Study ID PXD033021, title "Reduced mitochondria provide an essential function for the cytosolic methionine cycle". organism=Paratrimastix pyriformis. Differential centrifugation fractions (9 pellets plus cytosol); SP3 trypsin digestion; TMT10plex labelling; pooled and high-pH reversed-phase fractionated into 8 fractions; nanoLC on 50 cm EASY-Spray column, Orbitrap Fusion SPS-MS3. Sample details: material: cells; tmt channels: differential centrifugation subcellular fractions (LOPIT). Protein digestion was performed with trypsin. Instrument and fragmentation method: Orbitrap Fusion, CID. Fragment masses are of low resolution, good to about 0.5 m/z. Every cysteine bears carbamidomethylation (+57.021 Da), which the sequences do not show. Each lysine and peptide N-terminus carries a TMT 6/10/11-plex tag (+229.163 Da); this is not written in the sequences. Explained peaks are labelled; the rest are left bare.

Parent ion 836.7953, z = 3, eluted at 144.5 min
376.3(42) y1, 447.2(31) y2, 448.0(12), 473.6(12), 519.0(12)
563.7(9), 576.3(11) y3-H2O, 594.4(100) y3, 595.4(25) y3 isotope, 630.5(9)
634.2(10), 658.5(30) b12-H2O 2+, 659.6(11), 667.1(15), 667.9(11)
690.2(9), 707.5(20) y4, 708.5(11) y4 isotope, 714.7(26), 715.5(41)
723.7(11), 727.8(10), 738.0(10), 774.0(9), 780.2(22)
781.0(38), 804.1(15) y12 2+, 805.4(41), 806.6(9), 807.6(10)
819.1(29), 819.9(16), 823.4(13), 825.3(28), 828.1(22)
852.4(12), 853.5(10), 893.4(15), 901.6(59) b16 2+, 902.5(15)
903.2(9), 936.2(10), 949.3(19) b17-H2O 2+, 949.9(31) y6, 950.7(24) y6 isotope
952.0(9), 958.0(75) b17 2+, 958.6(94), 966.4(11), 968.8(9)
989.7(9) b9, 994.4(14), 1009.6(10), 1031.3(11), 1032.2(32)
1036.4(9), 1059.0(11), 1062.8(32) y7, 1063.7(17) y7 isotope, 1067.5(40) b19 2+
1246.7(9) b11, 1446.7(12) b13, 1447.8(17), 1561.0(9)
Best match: GVSSVGDASEQSIINQIFAK
Certainty: very strong, 99%
PTMs: only the fixed ones; Molecular formula: C104[13C]8H184N26[15N]2O36; Theoretical neutral mass: 2507.3637 Da; Backbone bonds with an ion: 9 of 19; Protein's organism: Paratrimastix pyriformis; Precursor neutral mass: 2507.364 Da; Stretches of unproven order: G1-A8, E10-Q11, S12-I13, N15-Q16